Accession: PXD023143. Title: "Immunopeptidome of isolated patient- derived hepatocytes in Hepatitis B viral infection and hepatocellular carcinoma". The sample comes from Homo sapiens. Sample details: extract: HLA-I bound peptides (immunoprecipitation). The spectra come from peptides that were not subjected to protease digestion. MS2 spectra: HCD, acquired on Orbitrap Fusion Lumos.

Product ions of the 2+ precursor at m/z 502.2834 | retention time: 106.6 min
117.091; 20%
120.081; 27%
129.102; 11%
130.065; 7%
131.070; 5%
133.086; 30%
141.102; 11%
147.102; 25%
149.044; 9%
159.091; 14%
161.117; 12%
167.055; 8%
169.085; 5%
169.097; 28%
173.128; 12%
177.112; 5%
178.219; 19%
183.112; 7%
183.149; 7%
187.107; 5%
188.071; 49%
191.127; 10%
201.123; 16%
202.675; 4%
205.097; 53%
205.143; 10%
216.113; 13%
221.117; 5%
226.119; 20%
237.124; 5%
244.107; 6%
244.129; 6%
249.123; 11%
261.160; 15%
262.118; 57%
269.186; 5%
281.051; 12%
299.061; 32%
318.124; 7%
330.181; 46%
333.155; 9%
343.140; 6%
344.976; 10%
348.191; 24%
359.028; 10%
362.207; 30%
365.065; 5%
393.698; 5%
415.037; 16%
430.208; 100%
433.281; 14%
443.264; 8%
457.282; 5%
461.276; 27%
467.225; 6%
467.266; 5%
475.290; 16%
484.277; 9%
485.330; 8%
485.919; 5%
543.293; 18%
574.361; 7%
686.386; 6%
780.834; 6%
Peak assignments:
205.10	y1
262.12	y2
333.16	y3
430.21	y4
543.29	y5
201.12	b2
348.19	b3
461.28	b4
574.36	b5
244.11	y2-18
183.11	b2-18
330.18	b3-18
443.26	b4-18
173.13	a2
433.28	a4
141.10	int PA-28
169.10	int PA
226.12	int PAG
249.12	int TF
261.16	int FL
362.21	int TFL
475.29	int TFLL
120.08	immonium F
159.09	immonium W
First choice: VTFLLPAGW (0.99)
Modifications: none
Calculated monoisotopic mass: 1002.5539 Da
Matched intensity: 57%
Bond coverage: 7 of 8
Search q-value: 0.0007
Protein match: Cytochrome c oxidase subunit 8A, mitochondrial (COX8A, P10176)
Organism: Homo sapiens
Order not fixed by the main ion series: V1-T2